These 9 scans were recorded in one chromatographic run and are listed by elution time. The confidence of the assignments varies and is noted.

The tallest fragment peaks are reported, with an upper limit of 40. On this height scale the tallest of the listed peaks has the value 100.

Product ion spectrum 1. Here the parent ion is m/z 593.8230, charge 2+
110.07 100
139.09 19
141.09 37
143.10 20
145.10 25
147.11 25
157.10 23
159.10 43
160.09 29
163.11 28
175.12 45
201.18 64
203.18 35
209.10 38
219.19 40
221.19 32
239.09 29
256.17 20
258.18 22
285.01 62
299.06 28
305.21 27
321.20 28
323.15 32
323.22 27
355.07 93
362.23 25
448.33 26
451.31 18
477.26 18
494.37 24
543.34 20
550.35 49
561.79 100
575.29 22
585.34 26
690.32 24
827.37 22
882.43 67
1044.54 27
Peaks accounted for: 110.07 immonium H | 175.12 y(1)+ | 362.23 b(1)+
Proposed peptides:
#1 (itraq8)-GVWNHGGR | fairly confident, 90%
Explained intensity: 12% | Bonds covered: 2 of 7 | Order taken from the database: V2-G7

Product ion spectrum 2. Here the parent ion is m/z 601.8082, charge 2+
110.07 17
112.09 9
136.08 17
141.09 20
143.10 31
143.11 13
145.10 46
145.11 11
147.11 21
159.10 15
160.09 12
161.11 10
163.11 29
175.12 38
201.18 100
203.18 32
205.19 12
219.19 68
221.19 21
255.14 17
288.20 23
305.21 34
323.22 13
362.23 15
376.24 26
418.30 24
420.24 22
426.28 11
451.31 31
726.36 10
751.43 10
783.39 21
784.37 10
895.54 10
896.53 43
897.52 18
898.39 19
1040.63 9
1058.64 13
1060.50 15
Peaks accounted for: 112.09 immonium R-NH3 | 136.08 immonium Y | 175.12 y(1)+ | 255.14 y(2)-NH3+ | 420.24 b(1)+ | 783.39 y(6)+
Proposed peptides:
#1 (itraq8)-DYGYQPR | leaning, 80%

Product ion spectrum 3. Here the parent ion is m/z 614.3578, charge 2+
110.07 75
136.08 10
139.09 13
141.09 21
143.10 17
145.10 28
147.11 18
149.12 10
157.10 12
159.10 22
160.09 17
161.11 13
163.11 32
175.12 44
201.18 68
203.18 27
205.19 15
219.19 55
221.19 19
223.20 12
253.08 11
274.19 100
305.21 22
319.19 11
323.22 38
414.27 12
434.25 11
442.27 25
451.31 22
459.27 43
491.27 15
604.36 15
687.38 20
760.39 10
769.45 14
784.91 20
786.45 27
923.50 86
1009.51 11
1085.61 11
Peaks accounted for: 110.07 immonium H | 175.12 y(1)+ | 414.27 a(1)+ | 442.27 b(1)+ | 459.27 y(4)+ | 687.38 y(6)+ | 769.45 b(4)+ | 786.45 y(7)+
Proposed peptides:
#1 (itraq8)-HVLDVQGR | confident, 98%
Explained intensity: 25% | Bonds covered: 4 of 7 | Order taken from the database: L3-D4, V5-G7

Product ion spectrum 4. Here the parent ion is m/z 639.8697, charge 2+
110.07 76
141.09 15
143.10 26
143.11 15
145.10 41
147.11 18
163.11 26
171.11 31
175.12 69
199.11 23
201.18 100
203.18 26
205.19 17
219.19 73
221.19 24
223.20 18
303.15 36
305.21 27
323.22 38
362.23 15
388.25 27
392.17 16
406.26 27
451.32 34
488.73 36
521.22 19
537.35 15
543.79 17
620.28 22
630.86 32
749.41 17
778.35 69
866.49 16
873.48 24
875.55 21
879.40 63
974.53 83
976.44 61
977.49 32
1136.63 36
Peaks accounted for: 175.12 y(1)+ | 305.21 cleaved tag | 406.26 b(1)+ | 630.86 prec-H2O++ | 749.41 b(4)+ | 873.48 y(7)+
Proposed peptides:
#1 (itraq8)-TSQQLIER | fairly confident, 90%
Explained intensity: 14% | Bonds covered: 3 of 7 | Order taken from the database: S2-Q4, L5-E7

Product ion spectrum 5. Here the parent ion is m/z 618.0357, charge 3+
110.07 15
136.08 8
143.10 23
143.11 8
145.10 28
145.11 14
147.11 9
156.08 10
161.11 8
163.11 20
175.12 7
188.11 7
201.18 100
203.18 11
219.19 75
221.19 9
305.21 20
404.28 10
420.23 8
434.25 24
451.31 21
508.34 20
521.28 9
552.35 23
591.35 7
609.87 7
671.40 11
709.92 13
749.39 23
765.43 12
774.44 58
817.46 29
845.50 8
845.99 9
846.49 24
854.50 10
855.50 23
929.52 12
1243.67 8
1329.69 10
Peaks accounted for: 136.08 immonium Y | 305.21 cleaved tag | 434.25 b(1)+ | 451.31 y(1)+ | 508.34 y(2)+ | 521.28 b(2)+ | 552.35 y(4)++ | 591.35 b(5)++ | 609.87 y(5)++ | 671.40 y(3)+ | 709.92 y(7)++ | 749.39 b(4)+
Proposed peptides:
#1 (itraq8)-ESLDK(itraq8)YGK(itraq8) | confident, 99%
Explained intensity: 25% | Bonds covered: 7 of 7 | Order taken from the database: none

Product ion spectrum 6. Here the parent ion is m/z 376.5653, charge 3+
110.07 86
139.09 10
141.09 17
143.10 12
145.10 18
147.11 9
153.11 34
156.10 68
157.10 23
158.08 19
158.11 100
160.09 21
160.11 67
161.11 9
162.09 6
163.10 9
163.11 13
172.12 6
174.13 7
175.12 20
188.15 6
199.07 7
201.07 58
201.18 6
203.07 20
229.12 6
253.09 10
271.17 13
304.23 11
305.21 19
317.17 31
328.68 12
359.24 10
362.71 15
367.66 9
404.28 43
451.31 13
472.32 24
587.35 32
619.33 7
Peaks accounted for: 110.07 immonium H | 175.12 y(1)+ | 271.17 b(2)++ | 328.68 b(3)++ | 359.24 y(3)+ | 362.71 y(6)++ | 404.28 b(1)+ | 472.32 y(4)+ | 587.35 y(5)+
Proposed peptides:
#1 (itraq8)-VHDLALR | confident, 98%
Explained intensity: 28% | Bonds covered: 5 of 6 | Order taken from the database: A5-L6

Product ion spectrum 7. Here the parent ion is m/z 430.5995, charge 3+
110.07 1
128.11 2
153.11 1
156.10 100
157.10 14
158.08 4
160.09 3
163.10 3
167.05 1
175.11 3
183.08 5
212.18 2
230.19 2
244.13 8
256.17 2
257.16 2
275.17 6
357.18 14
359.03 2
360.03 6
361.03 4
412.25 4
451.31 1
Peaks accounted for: nothing assigned
Proposed peptides:
#1 (itraq8)-RLEELVAR | tentative, 60%

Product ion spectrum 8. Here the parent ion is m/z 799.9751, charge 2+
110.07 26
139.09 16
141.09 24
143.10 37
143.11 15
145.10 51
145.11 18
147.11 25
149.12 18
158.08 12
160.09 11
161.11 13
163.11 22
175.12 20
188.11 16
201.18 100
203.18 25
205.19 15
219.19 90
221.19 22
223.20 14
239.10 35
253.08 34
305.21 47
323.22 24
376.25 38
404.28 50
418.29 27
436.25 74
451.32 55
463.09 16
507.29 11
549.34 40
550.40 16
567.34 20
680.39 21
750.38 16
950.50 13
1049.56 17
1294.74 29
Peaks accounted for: 376.25 b(1)+ | 451.32 y(1)+ | 507.29 b(2)+ | 550.40 y(2)+ | 750.38 b(5)+ | 950.50 b(7)+ | 1049.56 b(8)+
Proposed peptides:
#1 (itraq8)-AMGADSLVVK(itraq8) | fairly confident, 90%
Explained intensity: 14% | Bonds covered: 6 of 9 | Order taken from the database: G3-D5, S6-L7

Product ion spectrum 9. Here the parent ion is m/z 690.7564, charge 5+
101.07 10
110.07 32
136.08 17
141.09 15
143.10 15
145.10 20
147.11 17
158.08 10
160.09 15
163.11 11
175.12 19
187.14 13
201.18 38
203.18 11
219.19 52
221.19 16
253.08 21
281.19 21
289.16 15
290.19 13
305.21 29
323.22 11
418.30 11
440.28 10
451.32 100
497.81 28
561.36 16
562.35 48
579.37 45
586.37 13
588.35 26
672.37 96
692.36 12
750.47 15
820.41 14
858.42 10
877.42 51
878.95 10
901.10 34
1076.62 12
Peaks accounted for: 101.07 immonium Q | 110.07 immonium H | 136.08 immonium Y | 290.19 y(2)++ | 451.32 y(1)+ | 497.81 b(4)++ | 561.36 y(2)-H2O+ | 562.35 y(2)-NH3+ | 579.37 y(2)+ | 672.37 b(7)++ | 858.42 b(18)+++ | 877.42 b(19)+++ | 901.10 b(20)+++
Proposed peptides:
#1 (itraq8)-AK(itraq8)ADSFDPEADLSHYSDDGAAVQK(itraq8) | fairly confident, 90%
Explained intensity: 51% | Bonds covered: 7 of 23 | Order taken from the database: A1-D4, S5-D7, P8-D18, A21-V22

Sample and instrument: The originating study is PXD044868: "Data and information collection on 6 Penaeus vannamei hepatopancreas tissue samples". The sample originates from Penaeus vannamei. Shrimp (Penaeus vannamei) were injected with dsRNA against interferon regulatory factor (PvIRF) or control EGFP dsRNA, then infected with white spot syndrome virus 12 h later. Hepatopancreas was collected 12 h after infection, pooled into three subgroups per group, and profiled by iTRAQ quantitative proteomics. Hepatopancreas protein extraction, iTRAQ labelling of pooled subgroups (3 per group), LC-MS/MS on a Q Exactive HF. Conditions of this sample: material: hepatopancreas; treatment: white spot syndrome virus infection; time: 12 h post infection. Digestion protease: trypsin. Source instrument: Q Exactive HF.